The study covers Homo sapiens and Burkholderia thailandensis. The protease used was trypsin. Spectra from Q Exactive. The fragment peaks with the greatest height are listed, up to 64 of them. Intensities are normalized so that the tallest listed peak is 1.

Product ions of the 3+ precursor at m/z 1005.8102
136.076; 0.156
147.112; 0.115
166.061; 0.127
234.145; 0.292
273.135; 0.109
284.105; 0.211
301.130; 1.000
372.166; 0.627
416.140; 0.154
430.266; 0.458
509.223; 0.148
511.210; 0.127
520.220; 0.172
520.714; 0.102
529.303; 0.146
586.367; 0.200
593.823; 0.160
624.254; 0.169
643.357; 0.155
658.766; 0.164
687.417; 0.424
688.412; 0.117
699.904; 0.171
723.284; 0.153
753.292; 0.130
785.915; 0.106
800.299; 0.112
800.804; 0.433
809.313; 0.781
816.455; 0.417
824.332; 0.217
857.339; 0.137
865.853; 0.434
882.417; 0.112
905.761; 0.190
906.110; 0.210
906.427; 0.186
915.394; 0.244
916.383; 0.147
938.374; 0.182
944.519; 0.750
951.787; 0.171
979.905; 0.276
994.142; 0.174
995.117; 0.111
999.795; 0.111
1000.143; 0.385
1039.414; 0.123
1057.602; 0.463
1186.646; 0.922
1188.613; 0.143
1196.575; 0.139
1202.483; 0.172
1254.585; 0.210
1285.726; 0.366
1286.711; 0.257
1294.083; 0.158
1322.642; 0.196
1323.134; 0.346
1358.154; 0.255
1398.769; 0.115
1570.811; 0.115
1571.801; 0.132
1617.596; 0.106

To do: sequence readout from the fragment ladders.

Precursor m/z = 1005.8102, charge = 3+, neutral mass = 3014.409 Da.

For the y series, read from the C-terminus and start from water plus a proton (19.018):
y1 147.112: +128.094 = K
y2 234.145: +87.033 = S
y4 430.266: +196.121 = a gap (could be P + V, in either order)
y5 586.367: +156.101 = R
y6 687.417: +101.050 = T
y7 816.455: +129.038 = E
y8 944.519: +128.064 = Q
y9 1057.602: +113.083 = L/I
y10 1186.646: +129.044 = E
y11 1285.726: +99.080 = V
Between the last y ion and the whole peptide (MH+): 1729.69 = a gap, not read here

b ladder from the N-terminus, baseline proton = 1.007:
b2 301.130: +300.123 = a gap (could be H + Y, or N + W, in either order)
b3 372.166: +71.036 = A
b4 509.223: +137.057 = H
b5 624.254: +115.031 = D
b6 753.292: +129.038 = E
b7 824.332: +71.040 = A
b8 938.374: +114.042 = N
b9 1039.414: +101.040 = T
b10 1202.483: +163.069 = Y

b 1202.483 plus y 1285.726 differs from the neutral mass plus two protons by 528.21 = a gap, not read here

Together the steps give [gap 300.123]AHDEANTY[gap 528.21]VELQETR[gap 196.121]SK, with each open stretch written as its mass. L is written for L/I.

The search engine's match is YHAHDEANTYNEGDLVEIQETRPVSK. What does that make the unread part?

300.123 Da is YH, whose residues add up to 300.122.
528.21 Da is NEGDL, whose residues add up to 528.218.
196.121 Da is PV, whose residues add up to 196.121.
Peptide mass: 3014.401 Da (calculated).

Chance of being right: 99%
Annotated peaks: imm. Y at 136.076 | y1 at 147.112 | y2 at 234.145 | a2 at 273.135 | b2 at 301.130 | b3 at 372.166 | NEGD internal at 416.140 | y4 at 430.266 | b4 at 509.223 | b9-H2O^2+ at 511.210 | b9^2+ at 520.220 | y9^2+ at 529.303 | y5 at 586.367 | y10^2+ at 593.823 | b5 at 624.254 | y11^2+ at 643.357 | b11^2+ at 658.766 | y6 at 687.417 | y12^2+ at 699.904 | b12^2+ at 723.284 | b6 at 753.292 | y14^2+ at 785.915 | b14-H2O^2+ at 800.299 | b14-NH3^2+ at 800.804 | b14^2+ at 809.313 | y7 at 816.455 | b7 at 824.332 | b15-NH3^2+ at 857.339 | b15^2+ at 865.853 | y24^3+ at 905.761 | b16^2+ at 915.394 | b8 at 938.374 | y8 at 944.519 | b17^2+ at 979.905 | precursor-H2O^3+ at 999.795 | precursor-NH3^3+ at 1000.143 | b9 at 1039.414 | y9 at 1057.602 | y10 at 1186.646 | y21^2+ at 1196.575 | b10 at 1202.483 | y11 at 1285.726 | y23^2+ at 1322.642 | y23^2+ 13C at 1323.134 | y24^2+ at 1358.154 | y12 at 1398.769 | b14 at 1617.596